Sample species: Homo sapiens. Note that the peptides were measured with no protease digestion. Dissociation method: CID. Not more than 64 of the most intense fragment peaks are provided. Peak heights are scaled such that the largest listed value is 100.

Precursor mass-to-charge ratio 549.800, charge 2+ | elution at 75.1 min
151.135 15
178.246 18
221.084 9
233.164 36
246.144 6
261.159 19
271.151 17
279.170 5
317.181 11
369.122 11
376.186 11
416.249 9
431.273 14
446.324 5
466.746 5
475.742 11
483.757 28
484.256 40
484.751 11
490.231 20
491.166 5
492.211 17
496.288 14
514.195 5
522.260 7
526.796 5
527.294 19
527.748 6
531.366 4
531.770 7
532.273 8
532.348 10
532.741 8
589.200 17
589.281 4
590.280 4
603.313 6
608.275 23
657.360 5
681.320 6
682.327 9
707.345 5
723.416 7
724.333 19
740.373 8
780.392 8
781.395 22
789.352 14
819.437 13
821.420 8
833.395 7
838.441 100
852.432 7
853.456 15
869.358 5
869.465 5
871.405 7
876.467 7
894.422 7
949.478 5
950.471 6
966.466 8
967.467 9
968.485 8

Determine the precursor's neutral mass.
Evaluating 2 × (m/z − 1.00728) gives 1097.585 Da.

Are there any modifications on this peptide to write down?
No.

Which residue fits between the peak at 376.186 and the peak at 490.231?
The peaks are 114.045 apart, matching asparagine (N) with residue mass 114.043.

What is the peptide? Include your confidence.
FLDNLHINL
Certainty: 99%

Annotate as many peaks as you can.
| m/z | ion |
|---|---|
| 838.441 | y7 |
| 484.256 | b8 2+ |
| 233.164 | a2 |
| 490.231 | b4 |
| 261.159 | b2 |
| 853.456 | b7 |
| 496.288 | y4 |
| 475.742 | b8-NH3 2+ |
| 376.186 | b3 |
| 821.420 | y7-NH3 |
| 740.373 | b6 |
| 723.416 | y6 |
| 950.471 | b8-NH3 |
| 246.144 | y2 |
| 603.313 | b5 |
Another precursor seems to contribute: FLQEYVANL, charge 2, m/z 548.79; its peaks: y3 317.181, y4 416.249, b5 681.320, b6 780.392